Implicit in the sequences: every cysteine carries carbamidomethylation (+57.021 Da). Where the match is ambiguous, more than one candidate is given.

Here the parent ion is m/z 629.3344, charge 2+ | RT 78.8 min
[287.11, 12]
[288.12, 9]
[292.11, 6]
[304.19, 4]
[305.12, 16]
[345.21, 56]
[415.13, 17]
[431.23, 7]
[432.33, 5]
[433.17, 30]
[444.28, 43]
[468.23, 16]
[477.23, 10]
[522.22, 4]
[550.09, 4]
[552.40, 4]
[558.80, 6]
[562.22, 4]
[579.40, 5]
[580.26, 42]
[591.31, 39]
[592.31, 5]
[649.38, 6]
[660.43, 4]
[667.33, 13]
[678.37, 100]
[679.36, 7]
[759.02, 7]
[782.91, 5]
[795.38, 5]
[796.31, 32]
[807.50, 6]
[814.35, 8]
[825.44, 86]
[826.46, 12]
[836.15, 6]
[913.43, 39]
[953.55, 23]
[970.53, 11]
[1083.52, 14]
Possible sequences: {"[Formyl]-LYQFSFVGLR": "very likely, 90%"}
Modifications: formylation on the N-terminus
Molecular formula: C61H88N14O15
Theoretical neutral mass: 1256.6554 Da
Error: -0.9 ppm
Bond coverage: 9 of 9
Identified fragments: 287.11 -> b2-H2O; 305.12 -> b2; 345.21 -> y3; 415.13 -> b3-H2O; 433.17 -> b3; 444.28 -> y4; 468.23 -> y8-H2O^2; 477.23 -> y8^2; 552.40 -> a4; 558.80 -> y9^2; 562.22 -> b4-H2O; 580.26 -> b4; 591.31 -> y5; 592.31 -> y5 13C; 649.38 -> b5-H2O; 660.43 -> y6-H2O; 667.33 -> b5; 678.37 -> y6; 679.36 -> y6 13C; 796.31 -> b6-H2O; 807.50 -> y7-H2O; 814.35 -> b6; 825.44 -> y7; 826.46 -> y7 13C; 913.43 -> b7; 953.55 -> y8; 970.53 -> b8; 1083.52 -> b9

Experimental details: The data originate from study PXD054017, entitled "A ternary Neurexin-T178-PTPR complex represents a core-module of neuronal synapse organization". The study covers Mus musculus and Rattus norvegicus. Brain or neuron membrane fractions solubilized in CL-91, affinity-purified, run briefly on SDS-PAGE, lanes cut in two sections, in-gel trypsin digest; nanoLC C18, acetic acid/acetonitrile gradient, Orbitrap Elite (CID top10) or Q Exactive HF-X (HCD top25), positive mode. The peptides come from proteins digested with trypsin. Low-resolution MS/MS; allow 0.5 m/z on fragment masses.